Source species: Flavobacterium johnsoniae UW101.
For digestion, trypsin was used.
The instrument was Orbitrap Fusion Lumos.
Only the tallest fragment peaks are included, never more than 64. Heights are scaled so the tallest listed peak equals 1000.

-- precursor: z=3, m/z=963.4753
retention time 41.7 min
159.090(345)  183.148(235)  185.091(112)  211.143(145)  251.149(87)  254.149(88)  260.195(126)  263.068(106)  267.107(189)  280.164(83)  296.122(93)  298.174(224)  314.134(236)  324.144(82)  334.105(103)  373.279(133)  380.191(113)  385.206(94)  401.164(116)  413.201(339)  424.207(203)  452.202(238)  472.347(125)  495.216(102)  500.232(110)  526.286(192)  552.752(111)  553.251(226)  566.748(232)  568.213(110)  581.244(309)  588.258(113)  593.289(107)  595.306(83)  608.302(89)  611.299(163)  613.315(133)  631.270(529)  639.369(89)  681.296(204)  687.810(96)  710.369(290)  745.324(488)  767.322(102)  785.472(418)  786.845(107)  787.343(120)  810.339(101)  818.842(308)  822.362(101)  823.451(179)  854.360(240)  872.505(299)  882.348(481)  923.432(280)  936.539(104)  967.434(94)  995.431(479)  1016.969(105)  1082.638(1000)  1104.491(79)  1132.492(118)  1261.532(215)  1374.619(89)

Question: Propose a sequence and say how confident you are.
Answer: GAWHEWDIHEIDM(ox)AVPLSPSEVLLK
Est. probability: 0.99

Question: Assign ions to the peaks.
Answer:
- y2, 260.195
- y3, 373.279
- y4, 472.347
- y7, 785.472
- y8, 872.505
- y10, 1082.638
- b4, 452.202
- b5, 581.244
- b6, 767.322
- b7, 882.348
- b8, 995.431
- b9, 1132.492
- b9++, 566.748
- b10, 1261.532
- b10++, 631.270
- b11, 1374.619
- b11++, 687.810
- b12++, 745.324
- b13++, 818.842
- b14++, 854.360
- a4, 424.207
- a5, 553.251
- a8, 967.434
- a9, 1104.491
- int PL-CO, 183.148
- int SP, 185.091
- int PL, 211.143
- int IH, 251.149
- int DM(ox), 263.068
- int HE, 267.107
- int PLS-H2O, 280.164
- int PSE-H2O, 296.122
- int PLS, 298.174
- int PSE, 314.134
- int WH, 324.144
- int DM(ox)A, 334.105
- int IHE, 380.191
- int LSPS, 385.206
- int SPSE, 401.164
- int PSEV, 413.201
- int DIHE, 495.216
- int PSEVL, 526.286
- int HEWD, 568.213
- int PLSPSE, 611.299
- int PSEVLL, 639.369
- imm W, 159.090